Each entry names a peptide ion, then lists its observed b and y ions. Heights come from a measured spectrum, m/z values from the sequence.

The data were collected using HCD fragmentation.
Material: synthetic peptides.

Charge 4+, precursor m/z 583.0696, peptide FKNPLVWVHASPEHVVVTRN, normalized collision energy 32
133.06 14 y1
276.17 62 b2
289.16 2 y2
344.21 1 y6^2
390.21 59 y3
390.21 59 b3
412.74 23 y7^2
449.24 14 y12^3
477.26 1 y8^2
482.26 6 y13^3
487.27 2 b4
489.28 42 y4
525.79 21 y9^2
544.29 7 y14^3
548.29 13 b14^3
561.32 5 b9^2
569.30 18 y10^2
577.31 11 y15^3
588.35 100 y5
600.35 3 b5
604.82 23 y11^2
614.33 2 b16^3
615.00 6 y16^3
640.35 4 b11^2
647.35 55 y17^3
647.36 55 b17^3
673.35 64 y12^2
685.37 20 y18^3
687.41 38 y6
699.42 7 b6
722.89 28 y13^2
728.07 3 y19^3
753.40 15 b13^2
815.93 35 y14^2
821.93 4 b14^2
824.47 6 y7
865.46 26 y15^2
885.50 4 b7
922.00 6 y16^2
953.52 2 y8
970.53 4 y17^2
970.53 4 b17^2
984.57 2 b8
1050.57 16 y9
1137.60 12 y10
1208.64 9 y11
1345.70 2 y12

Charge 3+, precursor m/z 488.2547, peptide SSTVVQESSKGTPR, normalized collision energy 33
175.07 13 b2
175.12 2 y1
272.17 6 y2
276.12 3 b3
279.67 1 y5^2
323.19 1 y6^2
366.70 5 y7^2
373.22 2 y3
375.19 1 b4
430.24 15 y4
431.22 8 y8^2
474.26 1 b5
495.25 33 y9^2
544.79 100 y10^2
558.34 4 y5
594.32 35 y11^2
644.85 19 y12^2
645.37 16 y6
688.36 3 y13^2
731.36 1 b7
732.40 16 y7
861.44 21 y8
989.50 11 y9
1088.57 5 y10
1187.64 1 y11

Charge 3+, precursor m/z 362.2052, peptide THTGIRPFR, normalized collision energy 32
175.12 100 y1
210.12 5 y3^2
239.11 21 b2
373.23 18 y6^2
419.24 27 y3
423.75 72 y7^2
492.28 8 y8^2

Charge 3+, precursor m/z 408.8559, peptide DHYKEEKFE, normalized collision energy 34
148.06 100 y1
253.09 54 b2
272.63 4 b4^2
295.13 33 y2
337.15 3 b5^2
401.67 4 b6^2
405.21 39 y6^2
416.16 22 b3
423.22 27 y3
465.72 10 b7^2
486.74 28 y7^2
539.25 10 b8^2
544.25 6 b4
552.27 18 y4
555.27 15 y8^2
673.29 3 b5
681.31 19 y5
802.34 5 b6
809.40 8 y6

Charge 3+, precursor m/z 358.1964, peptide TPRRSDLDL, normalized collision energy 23
132.10 10 y1
247.13 1 y2
357.19 19 b6^2
413.73 11 b7^2
471.24 100 b8^2
486.27 1 y8^2

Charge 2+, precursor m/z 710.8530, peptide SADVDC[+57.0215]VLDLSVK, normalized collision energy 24
147.11 16 y1
159.08 20 b2
246.18 7 y2
274.10 73 b3
333.21 21 y3
373.17 28 b4
446.30 12 y4
467.26 6 y8^2
488.20 16 b5
524.77 7 y9^2
561.32 22 y5
574.30 15 y10^2
631.82 14 y11^2
667.34 10 y12^2
674.41 42 y6
773.48 27 y7
933.51 39 y8
1048.53 100 y9
1147.60 18 y10
1262.63 27 y11

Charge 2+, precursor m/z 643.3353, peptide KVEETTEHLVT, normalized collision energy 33
110.07 34 imm. H
120.07 2 y1
219.13 4 y2
228.17 4 b2
332.22 1 y3
357.21 2 b3
469.28 3 y4
477.73 100 b8^2
486.26 1 b4
534.27 29 b9^2
583.81 7 b10^2
587.30 1 b5
688.35 2 b6
817.39 29 b7
929.46 1 y8
954.45 18 b8
1058.50 5 y9
1067.54 3 b9
1157.57 2 y10

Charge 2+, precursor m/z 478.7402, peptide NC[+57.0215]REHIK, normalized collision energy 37
147.11 100 y1
260.20 18 y2
275.08 5 b2
349.15 36 b5^2
431.18 7 b3
560.22 22 b4
682.40 5 y5
697.28 99 b5
810.37 14 b6

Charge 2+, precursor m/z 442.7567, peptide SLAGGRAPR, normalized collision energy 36
175.12 57 y1
201.12 100 b2
272.17 30 y2
278.67 5 y5^2
307.18 10 y6^2
342.70 30 y7^2
343.21 18 y3
399.24 23 y8^2
542.30 6 b6
613.34 23 b7
613.35 23 y6
684.39 46 y7

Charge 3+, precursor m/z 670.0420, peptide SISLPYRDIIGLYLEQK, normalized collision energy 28
147.11 10 y1
201.12 27 b2
275.17 6 y2
288.16 4 b3
404.21 2 y3
466.75 2 b8^2
498.29 2 b5
517.30 3 y4
661.36 13 b6
680.36 13 y5
804.44 63 y13^2
850.47 20 y7
860.99 9 y14^2
904.50 100 y15^2
931.51 3 b16^2
932.48 3 b8
963.55 4 y8
1045.57 7 b9
1215.67 3 b11

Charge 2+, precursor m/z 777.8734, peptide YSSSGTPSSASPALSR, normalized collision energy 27
175.12 1 y1
251.10 4 b2
262.15 3 y2
338.13 1 b3
375.24 1 y3
425.17 1 b4
446.27 1 y4
482.19 1 b5
486.76 12 y10^2
537.28 2 y11^2
543.32 10 y5
565.79 1 y12^2
583.24 7 b6
609.31 1 y13^2
630.36 8 y6
652.83 4 y14^2
696.34 1 y15^2
701.39 5 y7
767.32 1 b8
788.43 6 y8
854.35 1 b9
875.46 5 y9
925.39 1 b10
972.51 100 y10
1012.42 1 b11
1073.56 6 y11
1130.58 9 y12
1180.51 1 b13
1217.61 4 y13
1293.60 1 b14
1304.64 3 y14
1391.68 1 y15

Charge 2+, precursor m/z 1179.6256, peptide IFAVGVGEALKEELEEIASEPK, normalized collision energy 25
244.17 100 y2
261.16 8 b2
332.20 20 b3
373.21 5 y3
431.27 7 b4
460.24 14 y4
488.29 8 b5
531.28 22 y5
587.36 15 b6
644.36 17 y6
644.38 17 b7
773.40 22 y7
773.42 22 b8
793.42 6 y14^2
793.43 6 b15^2
844.46 18 b9
857.94 11 y15^2
857.95 11 b16^2
886.45 6 y16^2
902.45 6 y8
914.49 13 b17^2
935.99 11 y17^2
950.01 5 b18^2
957.54 18 b10
964.50 34 y18^2
993.53 5 b19^2
1014.03 25 y19^2
1015.53 9 y9
1049.55 35 y20^2
1085.64 7 b11
1123.08 4 y21^2
1144.57 12 y10
1214.68 6 b12
1273.62 30 y11
1343.72 6 b13
1401.71 18 y12
1514.79 10 y13
1585.83 16 y14
1585.85 16 b15
1714.87 5 y15
1714.89 5 b16
1771.90 21 y16
1827.97 11 b17
1899.01 6 b18
1927.99 8 y18

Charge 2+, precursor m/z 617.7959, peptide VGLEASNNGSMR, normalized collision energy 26
157.10 7 b2
175.12 6 y1
270.18 25 b3
306.16 3 y2
383.17 1 y7^2
393.19 4 y3
399.22 26 b4
418.69 1 y8^2
450.21 13 y4
470.26 15 b5
483.21 9 y9^2
539.75 28 y10^2
557.29 3 b6
564.26 12 y5
568.26 12 y11^2
671.34 2 b7
678.30 26 y6
765.33 85 y7
785.38 2 b8
836.37 100 y8
842.40 1 b9
929.43 1 b10
965.41 62 y9
1060.47 1 b11
1078.49 5 y10
1135.52 16 y11

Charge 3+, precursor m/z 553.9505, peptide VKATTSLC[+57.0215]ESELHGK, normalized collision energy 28
147.11 5 y1
204.13 17 y2
228.17 21 b2
294.67 1 b6^2
299.21 4 b3
335.68 8 y6^2
341.19 15 y3
351.21 2 b7^2
400.20 5 y7^2
400.26 1 b4
431.23 2 b8^2
454.28 10 y4
480.22 22 y8^2
495.75 2 b9^2
501.30 2 b5
536.76 10 y9^2
539.27 4 b10^2
580.27 9 y10^2
583.32 9 y5
588.34 14 b6
603.79 1 b11^2
630.80 18 y11^2
670.35 35 y6
681.32 18 y12^2
701.42 14 b7
716.84 100 y13^2
728.86 5 b13^2
757.37 2 b14^2
780.89 18 y14^2
799.39 32 y7
861.45 5 b8
959.43 31 y8
990.49 2 b9
1072.51 4 y9
1159.54 5 y10
1260.59 1 y11